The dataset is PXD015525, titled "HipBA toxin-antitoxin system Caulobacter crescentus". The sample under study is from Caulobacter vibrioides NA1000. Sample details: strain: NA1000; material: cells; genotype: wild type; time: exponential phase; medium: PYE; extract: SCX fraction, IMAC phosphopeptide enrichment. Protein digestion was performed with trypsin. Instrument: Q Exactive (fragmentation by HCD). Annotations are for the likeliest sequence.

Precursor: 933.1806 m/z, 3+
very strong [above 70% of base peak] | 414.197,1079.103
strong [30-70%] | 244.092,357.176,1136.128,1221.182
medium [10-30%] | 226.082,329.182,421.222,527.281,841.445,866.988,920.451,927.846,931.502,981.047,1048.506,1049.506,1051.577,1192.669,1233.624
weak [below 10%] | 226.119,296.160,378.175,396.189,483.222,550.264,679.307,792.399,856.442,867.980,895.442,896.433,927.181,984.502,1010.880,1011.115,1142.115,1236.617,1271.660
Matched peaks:
841.445	y7
421.222	y7^2
1051.577	y9
866.988	y15^2
931.502	y16^2
981.047	y17^2
1079.103	y19^2
1136.128	y20^2
1192.669	y21^2
1221.182	y22^2
244.092	b3
357.176	b4
414.197	b5
527.281	b6
226.082	b3-H2O
396.189	b5-H2O
1233.624	b13-NH3
329.182	a4
927.181	p-H2O^3
Peptide call: (fo)-ASGLGLNPVVEGQNLRIPIPPLTEER [0.40]
Precursor neutral mass: 2796.520 Da